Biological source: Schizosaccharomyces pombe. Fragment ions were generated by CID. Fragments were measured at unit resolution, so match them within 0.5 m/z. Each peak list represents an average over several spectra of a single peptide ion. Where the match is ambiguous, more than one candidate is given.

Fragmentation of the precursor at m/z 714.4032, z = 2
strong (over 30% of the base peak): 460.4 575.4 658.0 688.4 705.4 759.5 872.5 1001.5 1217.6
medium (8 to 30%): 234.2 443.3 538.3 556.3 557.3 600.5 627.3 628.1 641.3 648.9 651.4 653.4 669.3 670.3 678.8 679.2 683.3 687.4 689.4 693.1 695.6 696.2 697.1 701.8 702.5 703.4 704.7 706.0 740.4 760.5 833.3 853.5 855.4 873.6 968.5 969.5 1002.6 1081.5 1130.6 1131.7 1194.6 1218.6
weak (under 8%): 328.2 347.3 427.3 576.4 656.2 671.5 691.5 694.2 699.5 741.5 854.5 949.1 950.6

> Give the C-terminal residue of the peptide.
K = lysine.

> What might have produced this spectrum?
LPSEEIALDLISK
ID confidence: secure

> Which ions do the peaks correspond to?
y2 234.2 | y3 347.3 | b4 427.3 | y4-17 443.3 | y4 460.4 | b5-18 538.3 | b5 556.3 | y5 575.4 | y5+i 576.4 | a6 641.3 | b6-18 651.4 | y12^2 658.0 | b6 669.3 | y6 688.4 | y6+i 689.4 | precursor-18^2 705.4 | b7 740.4 | y7 759.5 | y7+i 760.5 | b8 853.5 | y8 872.5 | y8+i 873.6 | b9-18 950.6 | b9 968.5 | b9+i 969.5 | y9 1001.5 | y9+i 1002.6 | b10 1081.5 | y10 1130.6 | y10+i 1131.7 | b11 1194.6 | y11 1217.6 | y11+i 1218.6

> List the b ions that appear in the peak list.
b4, b5, b6, b7, b8, b9, b10 and b11.

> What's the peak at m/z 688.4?
Peak m/z 688.4 -> y6: the last 6 residues (LDLISK), charge 1+.

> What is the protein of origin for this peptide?
Multistep phosphorelay regulator 1 (mpr1, O94321), residues 257 to 269.